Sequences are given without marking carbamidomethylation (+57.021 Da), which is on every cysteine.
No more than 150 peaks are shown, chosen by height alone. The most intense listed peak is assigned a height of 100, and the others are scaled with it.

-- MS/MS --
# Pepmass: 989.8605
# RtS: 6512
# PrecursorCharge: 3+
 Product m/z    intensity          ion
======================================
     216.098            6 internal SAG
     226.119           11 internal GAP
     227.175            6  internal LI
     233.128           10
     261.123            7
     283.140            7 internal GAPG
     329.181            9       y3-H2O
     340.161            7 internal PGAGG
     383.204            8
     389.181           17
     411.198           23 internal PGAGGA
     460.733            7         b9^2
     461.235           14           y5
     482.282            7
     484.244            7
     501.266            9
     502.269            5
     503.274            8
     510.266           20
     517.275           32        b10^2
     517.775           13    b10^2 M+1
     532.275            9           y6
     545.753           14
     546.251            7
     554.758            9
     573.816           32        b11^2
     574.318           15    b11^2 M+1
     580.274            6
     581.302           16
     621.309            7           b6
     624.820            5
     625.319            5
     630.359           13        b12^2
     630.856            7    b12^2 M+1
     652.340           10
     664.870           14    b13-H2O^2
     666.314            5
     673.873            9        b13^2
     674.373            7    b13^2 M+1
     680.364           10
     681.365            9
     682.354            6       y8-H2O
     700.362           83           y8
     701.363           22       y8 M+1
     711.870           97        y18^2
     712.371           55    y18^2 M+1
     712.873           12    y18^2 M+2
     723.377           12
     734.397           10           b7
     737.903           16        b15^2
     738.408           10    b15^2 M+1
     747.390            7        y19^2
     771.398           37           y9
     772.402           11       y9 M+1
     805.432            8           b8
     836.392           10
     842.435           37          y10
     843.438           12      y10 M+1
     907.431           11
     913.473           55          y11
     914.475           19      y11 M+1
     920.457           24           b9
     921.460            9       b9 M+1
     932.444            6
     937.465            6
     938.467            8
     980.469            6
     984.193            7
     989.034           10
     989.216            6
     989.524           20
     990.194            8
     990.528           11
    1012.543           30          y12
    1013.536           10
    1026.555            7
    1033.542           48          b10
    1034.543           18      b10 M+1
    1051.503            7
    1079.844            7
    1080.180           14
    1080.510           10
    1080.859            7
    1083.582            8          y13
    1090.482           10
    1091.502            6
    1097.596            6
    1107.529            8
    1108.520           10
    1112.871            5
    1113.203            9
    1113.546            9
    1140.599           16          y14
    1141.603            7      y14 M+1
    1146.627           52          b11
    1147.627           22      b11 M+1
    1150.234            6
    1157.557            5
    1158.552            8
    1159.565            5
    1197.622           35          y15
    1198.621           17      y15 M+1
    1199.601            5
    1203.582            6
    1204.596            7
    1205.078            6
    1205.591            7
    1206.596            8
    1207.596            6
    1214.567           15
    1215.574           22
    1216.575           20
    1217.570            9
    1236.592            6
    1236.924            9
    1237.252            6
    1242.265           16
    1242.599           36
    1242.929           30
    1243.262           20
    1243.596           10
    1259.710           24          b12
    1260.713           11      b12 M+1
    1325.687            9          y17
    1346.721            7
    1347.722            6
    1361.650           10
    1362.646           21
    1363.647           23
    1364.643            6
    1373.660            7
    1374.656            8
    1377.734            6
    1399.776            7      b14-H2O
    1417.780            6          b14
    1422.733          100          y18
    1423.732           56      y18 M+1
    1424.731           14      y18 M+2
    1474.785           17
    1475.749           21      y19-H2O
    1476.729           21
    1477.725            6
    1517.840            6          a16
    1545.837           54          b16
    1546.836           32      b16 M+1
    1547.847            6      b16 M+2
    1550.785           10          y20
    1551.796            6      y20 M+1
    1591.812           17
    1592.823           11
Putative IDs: {"ALQGHNIADLILSAGAPGAGGAVAAAPAAGGEAK": "99%"}
Modifications: none | Formula: C128H211N39O42 | Theoretical neutral mass: 2966.5574 Da | Mass error: +0.8 ppm | Intensity explained: 61% | Protein: Large ribosomal subunit protein P1 (NEMVEDRAFT_v1g186829, A7S837) | Observed mass: 2966.560 Da

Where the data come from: Origin (species): Nematostella vectensis. Peptides were generated by digestion with trypsin. Measured on Q Exactive (HCD).